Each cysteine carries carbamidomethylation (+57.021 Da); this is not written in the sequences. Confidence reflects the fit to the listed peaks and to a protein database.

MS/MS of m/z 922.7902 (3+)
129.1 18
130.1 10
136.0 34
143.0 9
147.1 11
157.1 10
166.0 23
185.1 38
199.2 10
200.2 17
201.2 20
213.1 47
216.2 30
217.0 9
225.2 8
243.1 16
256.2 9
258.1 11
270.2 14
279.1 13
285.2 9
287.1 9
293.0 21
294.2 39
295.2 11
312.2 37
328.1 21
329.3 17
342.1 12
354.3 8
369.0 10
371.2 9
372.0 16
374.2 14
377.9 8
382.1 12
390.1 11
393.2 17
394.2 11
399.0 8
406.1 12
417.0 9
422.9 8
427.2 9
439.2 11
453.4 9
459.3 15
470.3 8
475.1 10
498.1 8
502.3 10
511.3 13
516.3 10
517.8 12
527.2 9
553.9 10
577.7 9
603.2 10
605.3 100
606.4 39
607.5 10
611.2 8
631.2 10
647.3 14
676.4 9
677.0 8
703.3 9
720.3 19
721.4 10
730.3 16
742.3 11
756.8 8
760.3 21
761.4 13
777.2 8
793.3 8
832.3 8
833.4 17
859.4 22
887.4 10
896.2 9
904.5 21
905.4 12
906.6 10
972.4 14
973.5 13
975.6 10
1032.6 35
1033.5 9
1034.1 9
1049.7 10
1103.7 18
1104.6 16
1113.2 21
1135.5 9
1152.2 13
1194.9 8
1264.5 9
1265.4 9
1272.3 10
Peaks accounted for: 129.1 y1-H2O, 136.0 imm. Y, 147.1 y1, 185.1 a2, 213.1 b2, 270.2 b3, 294.2 y2, 393.2 y3, 470.3 b5, 605.3 y5, 606.4 y5 isotope, 703.3 y6-NH3, 720.3 y6, 721.4 y6 isotope, 730.3 b7, 832.3 b15 2+, 833.4 y7, 859.4 b8, 904.5 y8, 905.4 y8 isotope, 972.4 b9, 975.6 y9, 1032.6 y10, 1033.5 y10 isotope, 1103.7 y11, 1104.6 y11 isotope, 1135.5 b10, 1264.5 b11, 1265.4 b11 isotope
Proposed sequence: VLGAEEMELYELSQAAGAAIDPDVFK (prob. 0.99)
Chemical formula: C123H192N28O42S
Error: +0.7 ppm
Bond coverage: 18 of 25
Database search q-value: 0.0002
Source protein: Mitotic spindle organizing protein 2B (Mzt2b, A0ABK0M5Y9)
Protein positions: 33-58
Organism: Rattus norvegicus
Observed mass: 2765.349 Da
Order not shown by the fragments: V1-L2, A4-E5, E6-M7, L12-A15, P22-D23

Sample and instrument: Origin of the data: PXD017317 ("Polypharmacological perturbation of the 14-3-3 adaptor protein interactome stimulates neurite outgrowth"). This sample is of Rattus norvegicus origin. Proteins were digested with trypsin. What were the spectra measured on? Orbitrap Fusion. Fragment m/z values are accurate only to about 0.5.